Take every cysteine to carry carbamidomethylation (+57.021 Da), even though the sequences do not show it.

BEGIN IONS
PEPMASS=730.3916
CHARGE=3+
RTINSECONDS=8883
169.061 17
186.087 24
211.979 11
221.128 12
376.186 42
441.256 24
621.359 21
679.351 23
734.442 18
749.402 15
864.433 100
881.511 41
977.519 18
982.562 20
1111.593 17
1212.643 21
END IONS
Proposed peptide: GQVRPPNDLTETFIFDLVK
Conf.: 99%
PTMs: none
Monoisotopic mass: 2188.1528 Da
Precursor mass error: +0.1 ppm
Cleavages seen: 10 of 18
Taxon: Caenorhabditis elegans
Order not shown by the fragments: G1-Q2, V3-R4, P5-N7, F15-K19
Peak labels: {"621.359": "y5", "734.442": "y6", "881.511": "y7", "982.562": "y8", "1111.593": "y9", "1212.643": "y10", "186.087": "b2", "441.256": "b4", "221.128": "b4++", "749.402": "b7", "864.433": "b8", "977.519": "b9", "169.061": "b2-NH3", "376.186": "internal IFD"}

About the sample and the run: The sample was sourced from Caenorhabditis elegans. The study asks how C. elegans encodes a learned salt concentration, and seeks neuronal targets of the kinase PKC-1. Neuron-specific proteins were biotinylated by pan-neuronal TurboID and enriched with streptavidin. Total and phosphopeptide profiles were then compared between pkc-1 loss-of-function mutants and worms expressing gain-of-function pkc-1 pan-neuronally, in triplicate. Experimental condition: material: whole animals, neuronal proteins labelled by TurboID; genotype: pkc-1(nj3) loss of function; pan-neuronal TurboID; time: young adult; extract: streptavidin-enriched proteins, total peptides. Proteolysis: trypsin. The measurements used Q Exactive HF as the mass spectrometer and HCD for fragmentation.